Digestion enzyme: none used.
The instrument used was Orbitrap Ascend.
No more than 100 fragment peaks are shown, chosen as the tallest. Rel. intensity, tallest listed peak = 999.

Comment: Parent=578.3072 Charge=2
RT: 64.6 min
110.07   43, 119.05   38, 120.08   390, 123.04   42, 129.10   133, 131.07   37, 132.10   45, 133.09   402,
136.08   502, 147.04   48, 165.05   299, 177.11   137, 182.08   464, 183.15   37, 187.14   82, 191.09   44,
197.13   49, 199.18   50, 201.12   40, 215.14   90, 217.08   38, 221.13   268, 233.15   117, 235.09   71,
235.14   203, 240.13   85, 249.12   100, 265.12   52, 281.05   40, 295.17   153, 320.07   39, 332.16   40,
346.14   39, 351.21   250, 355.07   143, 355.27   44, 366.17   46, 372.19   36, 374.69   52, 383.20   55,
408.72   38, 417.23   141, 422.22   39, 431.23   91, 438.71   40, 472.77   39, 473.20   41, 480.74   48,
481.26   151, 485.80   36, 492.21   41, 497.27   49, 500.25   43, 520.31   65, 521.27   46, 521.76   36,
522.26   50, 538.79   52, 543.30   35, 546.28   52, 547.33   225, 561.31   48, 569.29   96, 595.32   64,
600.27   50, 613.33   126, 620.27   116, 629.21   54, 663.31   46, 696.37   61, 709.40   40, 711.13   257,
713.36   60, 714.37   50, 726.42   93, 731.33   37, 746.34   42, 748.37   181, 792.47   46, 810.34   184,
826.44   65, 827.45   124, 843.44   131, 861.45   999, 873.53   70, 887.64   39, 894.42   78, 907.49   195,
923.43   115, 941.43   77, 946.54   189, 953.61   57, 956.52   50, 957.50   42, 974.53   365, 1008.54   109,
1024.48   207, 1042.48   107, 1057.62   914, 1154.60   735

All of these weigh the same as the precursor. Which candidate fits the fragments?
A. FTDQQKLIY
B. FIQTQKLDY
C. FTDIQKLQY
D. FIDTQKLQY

A, which is FTDQQKLIY. Matched b and y ions per candidate: 13 for A, 3 for B, 6 for C and 3 for D.

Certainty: near certain, 99%
Peak identities:
m/z 120.08: immonium F
m/z 136.08: immonium Y
m/z 182.08: y1
m/z 221.13: a2
m/z 249.12: b2
m/z 295.17: y2
m/z 346.14: b3-H2O
m/z 355.27: internal KLI
m/z 366.17: b6-NH3(2+)
m/z 374.69: b6(2+)
m/z 422.22: b7-H2O(2+)
m/z 431.23: b7(2+)
m/z 473.20: internal TDQQ
m/z 492.21: b4
m/z 500.25: internal DQQK
m/z 620.27: b5
m/z 731.33: b6-NH3
m/z 748.37: b6
m/z 792.47: y6
m/z 843.44: b7-H2O
m/z 861.45: b7
m/z 907.49: y7
m/z 946.54: a8
m/z 956.52: b8-H2O
m/z 957.50: b8-NH3
m/z 974.53: b8
m/z 1008.54: y8